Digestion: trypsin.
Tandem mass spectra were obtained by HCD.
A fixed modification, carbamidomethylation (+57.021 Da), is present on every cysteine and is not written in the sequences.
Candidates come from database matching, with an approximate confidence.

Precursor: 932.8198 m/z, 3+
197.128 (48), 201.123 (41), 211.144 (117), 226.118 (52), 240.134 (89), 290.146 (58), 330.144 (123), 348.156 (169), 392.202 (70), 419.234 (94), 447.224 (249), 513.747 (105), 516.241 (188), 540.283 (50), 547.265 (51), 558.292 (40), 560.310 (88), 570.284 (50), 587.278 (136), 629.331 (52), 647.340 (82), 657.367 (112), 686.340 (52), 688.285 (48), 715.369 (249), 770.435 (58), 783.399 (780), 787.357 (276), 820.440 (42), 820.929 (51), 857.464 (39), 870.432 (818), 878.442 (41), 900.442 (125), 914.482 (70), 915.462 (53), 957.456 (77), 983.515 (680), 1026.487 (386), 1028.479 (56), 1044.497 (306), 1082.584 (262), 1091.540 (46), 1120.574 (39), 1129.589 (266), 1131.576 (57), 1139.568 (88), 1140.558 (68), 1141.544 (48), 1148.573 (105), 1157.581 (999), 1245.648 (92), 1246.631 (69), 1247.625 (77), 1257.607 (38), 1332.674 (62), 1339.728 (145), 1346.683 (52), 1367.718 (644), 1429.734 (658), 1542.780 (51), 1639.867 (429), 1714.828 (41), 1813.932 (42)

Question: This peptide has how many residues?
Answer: Peptide length = 26 residues.

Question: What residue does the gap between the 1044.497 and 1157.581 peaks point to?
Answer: Peak-to-peak difference 113.084; matches leucine or isoleucine (L/I), residue mass 113.084.

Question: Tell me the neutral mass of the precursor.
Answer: 2795.438 Da, obtained as 3 × (m/z − 1.00728).

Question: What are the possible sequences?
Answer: DSREEAVLGSIPLPSYVISPVAPEDR
Chance of being right: 0.99

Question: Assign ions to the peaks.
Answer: 197.128 is internal PV, 201.123 is internal SI, 211.144 is internal IP, 290.146 is y2+, 330.144 is internal PSY-H2O, 348.156 is internal PSY, 392.202 is y7++, 447.224 is internal PSYV, 513.747 is b10-H2O++, 516.241 is y4+, 558.292 is internal PLPSY, 560.310 is internal PSYVI, 570.284 is b11-H2O++, 587.278 is y5+, 647.340 is internal PSYVIS, 686.340 is y6+, 688.285 is b6+, 715.369 is y13++, 783.399 is y7+, 787.357 is b7+, 820.440 is y15++, 870.432 is y8+, 900.442 is b8+, 957.456 is b9+, 983.515 is y9+, 1026.487 is b10-H2O+, 1044.497 is b10+, 1082.584 is y10+, 1129.589 is a11+, 1139.568 is b11-H2O+, 1140.558 is b11-NH3+, 1157.581 is b11+, 1245.648 is y11+, 1332.674 is y12+, 1339.728 is a13+, 1367.718 is b13+, 1429.734 is y13+, 1639.867 is y15+, 1813.932 is b17+

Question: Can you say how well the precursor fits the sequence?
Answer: m/z (calc) = 932.8187; error = +1.2 ppm.

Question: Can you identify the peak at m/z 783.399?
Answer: Peak at m/z 783.399, assigned y7+: the last 7 residues (PVAPEDR), charge 1+.

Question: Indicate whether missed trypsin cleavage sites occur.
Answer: Yes; the enzyme missed 1, after R3.

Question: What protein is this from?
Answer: Pleckstrin homology domain-containing family A member 7 (Plekha7, Q3UIL6), residues 198 to 223.